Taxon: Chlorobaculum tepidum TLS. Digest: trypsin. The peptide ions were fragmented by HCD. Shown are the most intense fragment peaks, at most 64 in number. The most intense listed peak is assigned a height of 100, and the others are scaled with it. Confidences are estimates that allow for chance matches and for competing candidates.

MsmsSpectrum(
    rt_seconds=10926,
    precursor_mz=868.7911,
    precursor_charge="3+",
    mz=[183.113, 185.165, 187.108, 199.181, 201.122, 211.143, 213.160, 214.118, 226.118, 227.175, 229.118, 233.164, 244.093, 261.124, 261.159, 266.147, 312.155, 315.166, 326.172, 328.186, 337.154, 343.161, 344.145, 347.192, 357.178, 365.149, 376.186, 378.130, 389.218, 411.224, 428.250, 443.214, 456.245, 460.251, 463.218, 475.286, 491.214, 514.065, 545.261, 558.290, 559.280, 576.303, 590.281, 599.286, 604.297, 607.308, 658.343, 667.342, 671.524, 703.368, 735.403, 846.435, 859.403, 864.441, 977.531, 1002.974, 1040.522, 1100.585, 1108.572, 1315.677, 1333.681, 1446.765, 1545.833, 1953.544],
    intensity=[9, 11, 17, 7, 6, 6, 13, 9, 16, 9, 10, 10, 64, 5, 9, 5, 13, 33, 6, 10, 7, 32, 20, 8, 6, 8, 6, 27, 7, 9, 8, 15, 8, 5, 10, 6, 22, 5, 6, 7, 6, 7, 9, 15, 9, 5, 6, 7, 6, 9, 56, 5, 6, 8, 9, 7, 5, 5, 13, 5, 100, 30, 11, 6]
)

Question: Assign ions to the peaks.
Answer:
185.165,int(VI-CO)
199.181,int(IL-CO)
201.122,int(DL-CO)
211.143,int(LP)
213.160,int(VI)
226.118,int(PQ)
227.175,int(IL)
229.118,int(DL)
233.164,int(LF-CO)
244.093,b3
261.124,int(PY)
261.159,int(LF)
315.166,a4
328.186,int(DVI)
343.161,b4
344.145,int(DDL)
347.192,y3
376.186,int(LFD)
378.130,int(FDD)
389.218,int(PYK)
428.250,a5
443.214,int(DDLV)
456.245,b5
475.286,y4
491.214,int(LFDD)
599.286,int(PQMLE)
658.343,y11-H2O 2+
667.342,y11 2+
735.403,y6
846.435,y7-H2O
864.441,y7
977.531,y8
1108.572,y9
1315.677,y11-H2O
1333.681,y11
1446.765,y12
1545.833,y13

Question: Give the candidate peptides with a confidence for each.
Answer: GADVILFDDLVLPQMLEPYKAEK, probability 99%

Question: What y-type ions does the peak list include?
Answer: y3, y4, y6, y7, y8, y9, y11, y12 and y13.

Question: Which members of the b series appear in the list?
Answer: b3, b4 and b5.